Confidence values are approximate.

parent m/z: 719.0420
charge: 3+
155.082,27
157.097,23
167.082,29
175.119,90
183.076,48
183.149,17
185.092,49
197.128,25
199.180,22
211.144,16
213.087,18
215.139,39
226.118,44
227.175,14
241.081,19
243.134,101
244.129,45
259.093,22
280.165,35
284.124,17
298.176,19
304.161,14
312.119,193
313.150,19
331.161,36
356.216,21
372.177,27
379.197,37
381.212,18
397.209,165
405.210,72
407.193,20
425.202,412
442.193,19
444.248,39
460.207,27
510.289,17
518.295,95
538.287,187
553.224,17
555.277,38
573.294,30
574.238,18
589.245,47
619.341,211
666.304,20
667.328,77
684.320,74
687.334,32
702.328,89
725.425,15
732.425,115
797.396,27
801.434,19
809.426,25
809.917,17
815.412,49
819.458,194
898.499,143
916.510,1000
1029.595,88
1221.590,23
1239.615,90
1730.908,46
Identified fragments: 155.082 = a2, 157.097 = int PS-CO, 167.082 = int PS-H2O, 175.119 = y1, 183.076 = b2, 183.149 = int LP-CO, 185.092 = int PS, 197.128 = int LT-H2O, 199.180 = int LL-CO, 211.144 = int LP, 215.139 = int LT, 227.175 = int LL, 241.081 = int EE-H2O, 243.134 = int EL, 244.129 = int DK, 259.093 = int EE, 280.165 = int LPS-H2O, 284.124 = a3, 298.176 = int LPS, 304.161 = y2, 312.119 = b3, 313.150 = int SDK-H2O, 331.161 = int SDK, 356.216 = int ELL, 372.177 = int LEE, 397.209 = a4, 405.210 = y3, 407.193 = b4-H2O, 425.202 = b4, 444.248 = int SDKL, 460.207 = int ESDK, 510.289 = a5, 518.295 = y4, 538.287 = b5, 619.341 = y5, 667.328 = b6, 732.425 = y6, 809.426 = y14++, 819.458 = y7, 898.499 = y8-H2O, 916.510 = y8, 1029.595 = y9, 1221.590 = b11-H2O, 1239.615 = b11, 1730.908 = y15
Ranking: {"(pyro)-QAELLEESDKLPSLTLTER": "99%"}
Elemental formula: C93H155N23O35
Mass error: -0.7 ppm
Share of listed intensity explained: 87%
Bonds covered: 14 of 18
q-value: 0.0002
Order not fixed by the main ion series: Q1-A2, E7-K10

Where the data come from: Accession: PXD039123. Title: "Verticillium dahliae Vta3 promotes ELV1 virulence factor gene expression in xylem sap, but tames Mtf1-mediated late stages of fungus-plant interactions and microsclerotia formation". Sample origin: Verticillium dahliae JR2. Mycelium grown 5 days in potato dextrose medium; protein extraction, GFP-Trap agarose pull-down, chloroform-methanol extraction, trypsin digest with RapiGest, StageTip cleanup; nanoLC-MS/MS on Q Exactive HF (HCD), MaxQuant/Perseus label-free analysis. Peptides were generated by digestion with trypsin. Instrument = Q Exactive HF. Fragments with a clear isotope pattern were recalculated as singly charged ions.